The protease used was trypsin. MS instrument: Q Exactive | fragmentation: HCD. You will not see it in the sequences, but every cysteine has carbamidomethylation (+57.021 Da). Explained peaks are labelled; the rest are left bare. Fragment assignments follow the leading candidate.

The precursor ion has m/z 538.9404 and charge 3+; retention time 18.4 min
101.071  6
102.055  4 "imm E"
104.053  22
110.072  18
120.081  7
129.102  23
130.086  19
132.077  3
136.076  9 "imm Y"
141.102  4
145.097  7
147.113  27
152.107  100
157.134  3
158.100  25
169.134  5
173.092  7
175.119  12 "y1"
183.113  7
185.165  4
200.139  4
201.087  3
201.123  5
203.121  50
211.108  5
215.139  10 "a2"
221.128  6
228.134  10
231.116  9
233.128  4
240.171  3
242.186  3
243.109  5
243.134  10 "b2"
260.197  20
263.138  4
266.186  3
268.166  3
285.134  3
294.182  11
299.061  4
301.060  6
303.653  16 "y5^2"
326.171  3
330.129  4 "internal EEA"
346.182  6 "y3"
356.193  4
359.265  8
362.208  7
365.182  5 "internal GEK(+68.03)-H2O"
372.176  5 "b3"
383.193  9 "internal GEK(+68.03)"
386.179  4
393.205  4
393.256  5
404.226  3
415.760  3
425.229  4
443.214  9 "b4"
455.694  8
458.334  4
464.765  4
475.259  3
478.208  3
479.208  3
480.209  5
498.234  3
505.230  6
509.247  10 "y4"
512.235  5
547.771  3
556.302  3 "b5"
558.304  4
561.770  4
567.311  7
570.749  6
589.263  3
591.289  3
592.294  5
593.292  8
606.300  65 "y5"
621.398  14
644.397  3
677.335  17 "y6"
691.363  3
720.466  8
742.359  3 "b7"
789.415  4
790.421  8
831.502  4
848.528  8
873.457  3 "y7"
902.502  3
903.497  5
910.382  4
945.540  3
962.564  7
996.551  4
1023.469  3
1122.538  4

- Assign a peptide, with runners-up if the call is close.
  - IEEALGEK(+68.03)APYNGR: 0.99

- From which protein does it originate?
  Enolase (eno, P0A6Q1), residues 412 to 425.

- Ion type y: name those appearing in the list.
  y1, y3, y4, y5, y6 and y7.

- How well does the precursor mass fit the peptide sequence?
  The m/z should be 538.9423 in theory, so the error is -3.4 ppm.